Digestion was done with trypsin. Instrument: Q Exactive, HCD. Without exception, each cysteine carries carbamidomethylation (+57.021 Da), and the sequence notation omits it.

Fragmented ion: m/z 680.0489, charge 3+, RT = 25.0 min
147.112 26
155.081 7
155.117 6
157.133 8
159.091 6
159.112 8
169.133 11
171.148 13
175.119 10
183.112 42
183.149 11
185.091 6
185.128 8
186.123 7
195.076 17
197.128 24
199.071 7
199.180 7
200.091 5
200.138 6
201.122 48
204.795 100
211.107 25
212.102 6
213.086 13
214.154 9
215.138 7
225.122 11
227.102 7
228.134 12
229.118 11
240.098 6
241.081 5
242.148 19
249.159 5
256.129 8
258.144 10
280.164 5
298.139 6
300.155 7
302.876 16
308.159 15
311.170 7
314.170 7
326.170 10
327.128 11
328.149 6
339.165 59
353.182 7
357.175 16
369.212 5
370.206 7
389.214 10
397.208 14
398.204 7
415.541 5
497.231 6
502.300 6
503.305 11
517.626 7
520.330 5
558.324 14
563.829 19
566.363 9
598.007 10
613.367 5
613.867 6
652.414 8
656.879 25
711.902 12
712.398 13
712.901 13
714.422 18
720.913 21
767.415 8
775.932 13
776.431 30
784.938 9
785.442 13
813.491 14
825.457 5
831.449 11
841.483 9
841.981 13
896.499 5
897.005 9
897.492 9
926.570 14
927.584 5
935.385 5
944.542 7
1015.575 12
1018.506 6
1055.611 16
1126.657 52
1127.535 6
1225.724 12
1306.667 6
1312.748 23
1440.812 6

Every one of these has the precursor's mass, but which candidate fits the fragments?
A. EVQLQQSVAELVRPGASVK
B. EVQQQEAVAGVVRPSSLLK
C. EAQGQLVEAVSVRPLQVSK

The answer is A, EVQLQQSVAELVRPGASVK.

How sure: 99%
Interpreted peaks:
339.17  b3-H2O
1126.66  y11
201.12  a2
776.43  y15-NH3^2+
147.11  y1
211.11  b2-H2O
656.88  y13^2+
1312.75  y13
720.91  y14^2+
242.15  int. QL
563.83  y11^2+
714.42  y7
357.18  b3
1055.61  y10
558.32  y6
813.49  y8
926.57  y9
841.98  y16^2+ isotope
712.90  y14-NH3^2+ isotope
785.44  y15^2+ isotope
712.40  y14-NH3^2+
775.93  y15-H2O^2+
228.13  int. VQ
711.90  y14-H2O^2+
1225.72  y12
229.12  b2
258.14  int. SVA
841.48  y16^2+
214.15  int. QL-CO
897.01  y17-NH3^2+
784.94  y15^2+
155.08  int. PG
300.16  int. VAE
314.17  int. AEL
370.21  int. QLQ
1440.81  y14
613.87  y12^2+ isotope
200.14  int. VQ-CO
896.50  y17-H2O^2+
613.37  y12^2+